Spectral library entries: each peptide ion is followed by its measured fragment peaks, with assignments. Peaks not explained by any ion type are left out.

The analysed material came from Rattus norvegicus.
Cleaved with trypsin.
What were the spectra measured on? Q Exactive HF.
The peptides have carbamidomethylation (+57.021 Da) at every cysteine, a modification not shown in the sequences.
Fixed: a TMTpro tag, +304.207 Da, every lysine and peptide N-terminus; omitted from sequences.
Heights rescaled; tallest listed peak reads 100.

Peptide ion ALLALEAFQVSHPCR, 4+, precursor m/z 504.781
110.071 11 imm(H)
120.081 47 imm(F)
157.133 17 int(LA-CO)
173.092 6 int(EA-CO)
175.119 9 y1
183.076 4 int(EA-H2O)
185.128 9 int(LA)
191.118 10 int(AF-CO)
201.087 7 int(EA)
215.139 9 int(LE-CO)
219.113 5 int(AF)
225.098 3 int(SH)
243.134 13 int(LE)
258.091 3 int(PC)
276.134 17 int(FQ)
305.214 4 tag ion
314.171 11 int(ALE)
328.650 3 y5^2
330.145 5 int(EAF-H2O)
335.150 4 y2
347.171 11 int(AFQ)
348.155 3 int(EAF)
348.256 7 a1
376.251 50 b1
415.176 12 y3-NH3
432.201 68 y3
433.700 8 y7-NH3^2
461.340 9 a2
476.214 3 int(EAFQ)
489.335 100 b2
569.261 27 y4
574.424 7 a3
602.419 86 b3
638.282 2 y5-H2O
639.265 3 y5-NH3
645.461 3 a4
656.293 74 y5
673.456 84 b4
738.336 3 y6-NH3
755.361 65 y6
786.540 7 b5
866.393 12 y7-NH3
883.419 41 y7
1013.464 2 y8-NH3
1030.488 33 y8
1084.500 3 y9-NH3
1101.525 26 y9
1212.556 10 y10-H2O
1230.567 16 y10
1343.652 4 y11
Conf.: confident, 99%

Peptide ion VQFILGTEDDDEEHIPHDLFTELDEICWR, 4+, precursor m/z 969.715
110.071 12 imm(H)
120.081 37 imm(F)
175.119 5 y1
350.146 5 int(PHD)
404.283 13 b1
521.228 6 y3
532.341 53 b2
634.313 8 y4
651.415 9 a3
679.410 100 b3
763.355 21 y5
764.499 8 a4
792.493 61 b4
878.381 19 y6
905.577 18 b5
962.599 7 b6
991.466 20 y7
1120.509 14 y8
1221.556 21 y9
1368.624 15 y10
1481.709 13 y11
1596.733 8 y12
1733.795 6 y13
1812.832 4 y14-H2O
1830.847 56 y14
1932.914 8 b14
1943.931 5 y15
2046.000 4 b15
2339.076 4 y18
2395.136 9 b18
2508.221 4 b19
2569.129 5 y20
2684.156 7 y21
2738.322 3 b21-H2O
2813.202 4 y22
2914.244 4 y23
2953.256 6 y24-H2O
2971.268 17 y24
3066.338 4 y25-H2O
3084.351 9 y25
Conf.: confident, 99%